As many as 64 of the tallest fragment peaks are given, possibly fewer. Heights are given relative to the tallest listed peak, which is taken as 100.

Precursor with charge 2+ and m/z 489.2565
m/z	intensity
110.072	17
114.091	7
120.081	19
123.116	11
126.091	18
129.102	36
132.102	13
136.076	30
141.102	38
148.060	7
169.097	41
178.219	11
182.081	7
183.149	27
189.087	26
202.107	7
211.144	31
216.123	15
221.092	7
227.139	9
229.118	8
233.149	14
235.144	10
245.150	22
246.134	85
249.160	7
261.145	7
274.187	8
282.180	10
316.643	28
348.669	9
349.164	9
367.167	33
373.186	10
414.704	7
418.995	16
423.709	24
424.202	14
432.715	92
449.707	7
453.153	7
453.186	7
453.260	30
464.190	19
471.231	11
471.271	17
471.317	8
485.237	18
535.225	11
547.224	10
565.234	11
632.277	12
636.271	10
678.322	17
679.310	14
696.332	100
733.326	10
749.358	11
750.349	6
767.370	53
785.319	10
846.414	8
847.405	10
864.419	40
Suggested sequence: LPAPNHDTL
Assignment confidence: firm
Precursor mass error: +0.7 ppm
Backbone bonds with an ion: 6 of 8
Species: Homo sapiens
Precursor neutral mass: 976.498 Da
Order not fixed by the main ion series: P4-N5, H6-D7
Fragment assignments: imm(H) at 110.072, y1-H2O at 114.091, y1 at 132.102, internal PA-CO at 141.102, internal PA at 169.097, a2 at 183.149, b2 at 211.144, y2 at 233.149, b3 at 282.180, y6²⁺ at 348.669, internal PNH at 349.164, b7²⁺ at 373.186, b8-H2O²⁺ at 414.704, b8²⁺ at 423.709, y8-NH3²⁺ at 424.202, y8²⁺ at 432.715, internal PNHD at 464.190, y4 at 485.237, internal PNHDT at 565.234, internal PAPNHD at 632.277, y6-H2O at 678.322, y6-NH3 at 679.310, y6 at 696.332, y7-H2O at 749.358, y7-NH3 at 750.349, y7 at 767.370, b8 at 846.414, y8 at 864.419

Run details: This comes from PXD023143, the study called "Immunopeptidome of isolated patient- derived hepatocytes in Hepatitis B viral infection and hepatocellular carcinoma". The sample analysed here came from Homo sapiens. No protease was added before measurement. Acquired on Orbitrap Fusion Lumos with HCD.